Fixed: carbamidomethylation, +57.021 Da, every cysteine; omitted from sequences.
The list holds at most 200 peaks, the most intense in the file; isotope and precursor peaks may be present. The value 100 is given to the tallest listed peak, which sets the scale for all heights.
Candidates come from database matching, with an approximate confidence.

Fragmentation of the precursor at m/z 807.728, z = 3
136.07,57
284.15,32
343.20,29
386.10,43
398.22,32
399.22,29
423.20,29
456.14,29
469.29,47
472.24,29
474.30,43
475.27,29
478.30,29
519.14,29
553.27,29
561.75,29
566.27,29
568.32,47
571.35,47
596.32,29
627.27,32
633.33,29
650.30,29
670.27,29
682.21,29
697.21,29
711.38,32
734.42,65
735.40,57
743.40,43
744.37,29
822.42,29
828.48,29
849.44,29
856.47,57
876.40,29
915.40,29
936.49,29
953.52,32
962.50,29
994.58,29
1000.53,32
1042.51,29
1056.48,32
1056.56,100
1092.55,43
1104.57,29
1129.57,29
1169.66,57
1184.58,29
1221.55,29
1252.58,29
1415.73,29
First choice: MTLLHFLAELCENDYPDVLK
Match confidence: 90%
Alternatives: none in contention
Chemical formula: C109H169N25O33S2; Calculated monoisotopic mass: 2420.1756 Da; Intensity explained: 34%; Bonds covered: 10 of 19; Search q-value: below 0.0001; Protein match: Protein diaphanous homolog 1 (DIAPH1, O60610); Residues: 1017-1036; Observed mass: 2420.162 Da; Order taken from the database: M1-H5, A8-E9, E12-N13, D17-K20
Fragment ions: 136.07: imm(Y), 398.22: int LHF, 474.30: y_4, 571.35: y_5, 596.32: b_5, 734.42: y_6, 743.40: b_6, 849.44: y_7, 856.47: b_7, 1056.56: b_9, 1092.55: y_9, 1169.66: b_10, 1252.58: y_10

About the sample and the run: Source species: Homo sapiens. Enzymatic digestion was performed using trypsin. Data were collected on TripleTOF 5600.